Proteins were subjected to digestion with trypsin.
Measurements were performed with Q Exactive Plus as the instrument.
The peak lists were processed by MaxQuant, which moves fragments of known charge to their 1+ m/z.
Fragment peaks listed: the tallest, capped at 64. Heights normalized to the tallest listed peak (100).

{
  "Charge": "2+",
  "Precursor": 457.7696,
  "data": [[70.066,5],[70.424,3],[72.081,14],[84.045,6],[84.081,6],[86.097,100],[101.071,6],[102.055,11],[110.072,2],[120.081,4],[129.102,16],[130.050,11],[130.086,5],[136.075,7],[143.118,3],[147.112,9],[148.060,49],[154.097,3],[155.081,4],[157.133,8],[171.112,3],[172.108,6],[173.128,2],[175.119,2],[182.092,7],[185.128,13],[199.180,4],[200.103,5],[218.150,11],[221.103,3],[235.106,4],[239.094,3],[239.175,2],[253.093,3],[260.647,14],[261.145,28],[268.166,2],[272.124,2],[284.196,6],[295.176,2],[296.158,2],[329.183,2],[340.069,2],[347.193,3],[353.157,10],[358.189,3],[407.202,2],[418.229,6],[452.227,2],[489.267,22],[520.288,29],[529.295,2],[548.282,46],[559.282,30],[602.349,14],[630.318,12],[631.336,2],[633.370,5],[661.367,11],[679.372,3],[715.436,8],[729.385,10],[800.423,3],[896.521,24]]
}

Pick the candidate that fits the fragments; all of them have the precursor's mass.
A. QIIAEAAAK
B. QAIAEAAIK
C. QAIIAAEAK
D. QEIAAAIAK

The peptide is QAIIAAEAK (C). Matched b and y ion counts: 3 for A, 4 for B, 8 for C and 2 for D.

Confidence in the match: 0.99
Matched peaks: immonium E-18 at 84.05, immonium K-17 at 84.08, immonium L/I at 86.10, a1 at 101.07, immonium E at 102.06, y1-18 at 129.10, y1-17 at 130.09, y1 at 147.11, a2 at 172.11, b2-18 at 182.09, b2 at 200.10, y2 at 218.15, AAE internal at 272.12, b3-18 at 295.18, b3-17 at 296.16, y3-18 at 329.18, y3 at 347.19, y4 at 418.23, y5 at 489.27, y6 at 602.35, b7-18 at 679.37, y7 at 715.44